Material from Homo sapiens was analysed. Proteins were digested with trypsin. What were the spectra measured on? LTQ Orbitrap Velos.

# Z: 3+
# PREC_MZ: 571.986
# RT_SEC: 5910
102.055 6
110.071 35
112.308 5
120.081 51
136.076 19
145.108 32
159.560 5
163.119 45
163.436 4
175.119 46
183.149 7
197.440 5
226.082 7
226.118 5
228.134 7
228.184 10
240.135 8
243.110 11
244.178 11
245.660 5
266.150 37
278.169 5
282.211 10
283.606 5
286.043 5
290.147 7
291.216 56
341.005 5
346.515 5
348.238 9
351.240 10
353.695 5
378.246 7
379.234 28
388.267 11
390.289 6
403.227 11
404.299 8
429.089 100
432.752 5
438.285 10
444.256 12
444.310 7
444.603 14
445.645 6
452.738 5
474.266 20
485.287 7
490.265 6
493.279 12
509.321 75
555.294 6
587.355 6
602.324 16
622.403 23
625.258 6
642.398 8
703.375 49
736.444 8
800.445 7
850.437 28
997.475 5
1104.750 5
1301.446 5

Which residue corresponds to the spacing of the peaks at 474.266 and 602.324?
The difference is 128.058, which corresponds to glutamine (Q), residue mass 128.059.

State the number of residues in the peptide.
It contains 14 residues.

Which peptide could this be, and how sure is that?
[iTRAQ4plex]-VPPAINQFTQALDR
Assignment confidence: 99%

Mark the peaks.
120.08: imm(F)
145.11: whole tag
175.12: y1
244.18: b1
266.15: int(PPA)
290.15: y2
379.23: int(PPAI)
403.23: y3
438.29: b3
474.27: y4
493.28: int(PPAIN)
509.32: b4
602.32: y5
622.40: b5
703.38: y6
736.44: b6
850.44: y7

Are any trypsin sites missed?
Missed cleavages: none.

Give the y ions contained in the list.
y1, y2, y3, y4, y5, y6 and y7.